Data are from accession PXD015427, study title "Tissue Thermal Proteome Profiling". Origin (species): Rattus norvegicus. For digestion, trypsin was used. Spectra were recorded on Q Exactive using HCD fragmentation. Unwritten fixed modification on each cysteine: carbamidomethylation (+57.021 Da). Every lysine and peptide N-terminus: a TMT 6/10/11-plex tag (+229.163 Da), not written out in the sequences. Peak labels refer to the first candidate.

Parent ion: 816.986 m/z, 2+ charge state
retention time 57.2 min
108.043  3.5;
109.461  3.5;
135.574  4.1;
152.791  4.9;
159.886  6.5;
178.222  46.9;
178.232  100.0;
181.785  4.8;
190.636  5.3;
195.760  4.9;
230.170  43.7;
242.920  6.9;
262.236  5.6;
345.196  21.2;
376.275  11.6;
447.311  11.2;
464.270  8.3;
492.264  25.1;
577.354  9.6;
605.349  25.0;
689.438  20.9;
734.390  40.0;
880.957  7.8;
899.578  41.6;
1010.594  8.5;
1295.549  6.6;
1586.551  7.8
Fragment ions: {"230.170": "cleaved tag", "899.578": "y6", "734.390": "b4", "492.264": "b2", "605.349": "b3", "345.196": "b1", "689.438": "y4", "376.275": "y1", "447.311": "y2", "577.354": "a3", "464.270": "a2"}
Peptide matches:
1. DFLEPLLEAK: 99%
Share of listed intensity explained: 53%
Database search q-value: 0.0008
Neutral mass: 1631.957 Da